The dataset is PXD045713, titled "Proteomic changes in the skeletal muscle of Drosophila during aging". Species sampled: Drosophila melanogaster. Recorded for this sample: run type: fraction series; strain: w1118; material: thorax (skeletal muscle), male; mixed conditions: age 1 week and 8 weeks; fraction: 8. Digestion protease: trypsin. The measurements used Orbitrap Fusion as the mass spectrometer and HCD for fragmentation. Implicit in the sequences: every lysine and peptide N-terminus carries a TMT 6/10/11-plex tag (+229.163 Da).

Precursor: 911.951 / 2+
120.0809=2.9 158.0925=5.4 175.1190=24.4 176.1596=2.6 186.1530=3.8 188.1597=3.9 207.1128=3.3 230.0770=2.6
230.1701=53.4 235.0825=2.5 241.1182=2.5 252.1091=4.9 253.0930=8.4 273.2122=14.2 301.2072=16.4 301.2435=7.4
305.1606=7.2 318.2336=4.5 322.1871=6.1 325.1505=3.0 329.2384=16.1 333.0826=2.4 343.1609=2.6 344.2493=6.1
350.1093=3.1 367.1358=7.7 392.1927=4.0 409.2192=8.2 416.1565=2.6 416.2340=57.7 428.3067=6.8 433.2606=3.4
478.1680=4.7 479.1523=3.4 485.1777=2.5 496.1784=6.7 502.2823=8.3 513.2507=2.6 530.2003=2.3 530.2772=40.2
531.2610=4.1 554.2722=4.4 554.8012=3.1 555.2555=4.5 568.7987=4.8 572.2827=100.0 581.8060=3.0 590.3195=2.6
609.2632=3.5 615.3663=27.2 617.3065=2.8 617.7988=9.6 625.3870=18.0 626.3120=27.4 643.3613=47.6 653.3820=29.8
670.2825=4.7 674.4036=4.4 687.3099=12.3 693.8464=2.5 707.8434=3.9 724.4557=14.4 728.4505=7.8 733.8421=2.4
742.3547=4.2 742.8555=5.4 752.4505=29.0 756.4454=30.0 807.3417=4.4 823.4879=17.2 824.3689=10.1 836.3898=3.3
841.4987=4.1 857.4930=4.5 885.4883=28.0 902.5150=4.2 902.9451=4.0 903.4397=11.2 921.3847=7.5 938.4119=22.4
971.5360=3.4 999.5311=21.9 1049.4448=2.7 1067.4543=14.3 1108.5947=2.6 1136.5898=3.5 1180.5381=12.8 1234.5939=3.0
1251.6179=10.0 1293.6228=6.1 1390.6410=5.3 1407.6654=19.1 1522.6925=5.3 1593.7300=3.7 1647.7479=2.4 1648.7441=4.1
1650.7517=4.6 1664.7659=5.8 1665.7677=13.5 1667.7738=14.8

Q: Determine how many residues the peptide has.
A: The peptide has 13 residues.

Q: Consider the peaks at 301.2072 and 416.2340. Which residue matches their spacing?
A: Difference 115.0268, in line with aspartate (D) (residue mass 115.0269).

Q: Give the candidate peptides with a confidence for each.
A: ADNLIENHDYSFR
Confidence: almost certain

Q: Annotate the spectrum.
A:
- 175.1190: y1
- 322.1871: y2
- 409.2192: y3
- 572.2827: y4
- 687.3099: y5
- 824.3689: y6
- 938.4119: y7
- 1067.4543: y8
- 1180.5381: y9
- 1293.6228: y10
- 1407.6654: y11
- 1522.6925: y12
- 301.2072: b1
- 416.2340: b2
- 530.2772: b3
- 643.3613: b4
- 756.4454: b5
- 885.4883: b6
- 999.5311: b7
- 1136.5898: b8
- 568.7987: b8^2
- 1251.6179: b9
- 626.3120: b9^2
- 707.8434: b10^2
- 158.0925: y1-NH3
- 305.1606: y2-NH3
- 392.1927: y3-NH3
- 554.2722: y4-H2O
- 555.2555: y4-NH3
- 670.2825: y5-NH3
- 807.3417: y6-NH3
- 921.3847: y7-NH3
- 1049.4448: y8-H2O
- 1390.6410: y11-NH3
- 513.2507: b3-NH3
- 1234.5939: b9-NH3
- 617.3065: b9-H2O^2
- 617.7988: b9-NH3^2
- 742.3547: b11-H2O^2
- 273.2122: a1
- 502.2823: a3
- 615.3663: a4
- 728.4505: a5
- 857.4930: a6
- 971.5360: a7
- 1108.5947: a8
- 902.9451: precursor-H2O^2
- 903.4397: precursor-NH3^2
- 230.0770: int DN
- 252.1091: int NH
- 253.0930: int HD
- 343.1609: int DNL
- 367.1358: int NHD
- 416.1565: int HDY
- 496.1784: int ENHD
- 530.2003: int NHDY
- 120.0809: immonium F
- 230.1701: tag ion
- 742.8555: b11-H2O^2 isotope

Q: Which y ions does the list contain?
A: y1, y2, y3, y4, y5, y6, y7, y8, y9, y10, y11 and y12.

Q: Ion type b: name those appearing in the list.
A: b1, b2, b3, b4, b5, b6, b7, b8, b9 and b10.

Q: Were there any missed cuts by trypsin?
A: It has none.

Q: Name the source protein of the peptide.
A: Bent, isoform F (bt, D1YSG0), residues 5430 to 5442.